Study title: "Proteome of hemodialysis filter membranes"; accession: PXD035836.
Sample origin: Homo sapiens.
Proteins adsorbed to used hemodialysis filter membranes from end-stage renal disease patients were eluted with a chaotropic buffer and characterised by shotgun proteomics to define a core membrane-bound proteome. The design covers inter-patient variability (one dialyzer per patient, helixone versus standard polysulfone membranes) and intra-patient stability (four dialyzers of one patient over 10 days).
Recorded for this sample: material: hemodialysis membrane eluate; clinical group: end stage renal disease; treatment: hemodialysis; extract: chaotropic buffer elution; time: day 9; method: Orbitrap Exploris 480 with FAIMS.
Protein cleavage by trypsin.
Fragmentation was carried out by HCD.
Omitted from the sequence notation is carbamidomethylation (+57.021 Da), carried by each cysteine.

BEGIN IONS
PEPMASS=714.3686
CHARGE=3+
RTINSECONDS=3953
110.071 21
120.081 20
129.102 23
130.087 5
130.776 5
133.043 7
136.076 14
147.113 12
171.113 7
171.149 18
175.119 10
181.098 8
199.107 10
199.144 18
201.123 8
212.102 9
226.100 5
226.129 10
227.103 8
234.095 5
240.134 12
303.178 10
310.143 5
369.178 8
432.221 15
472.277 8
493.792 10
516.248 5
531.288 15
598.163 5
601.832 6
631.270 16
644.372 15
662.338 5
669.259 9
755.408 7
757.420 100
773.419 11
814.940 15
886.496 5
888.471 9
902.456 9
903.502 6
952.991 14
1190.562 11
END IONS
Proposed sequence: VVAPTISSPVCQEQ[Deamidated]LVEAGR (90%)
Modified residues: deamidation on Q14
Chemical formula: C91H153N25O32S
Calculated monoisotopic mass: 2140.0834 Da
Intensity explained: 26%
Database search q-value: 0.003
Protein's organism: Homo sapiens
Neutral mass: 2140.084 Da
Ion assignments:
- 199.144: b2
- 171.149: a2
- 531.288: y5
- 644.372: y6
- 432.221: y4
- 773.419: y7
- 1190.562: y10
- 303.178: y3
- 175.119: y1
- 902.456: y8
- 133.043: immonium C(cam)
- 755.408: y7-H2O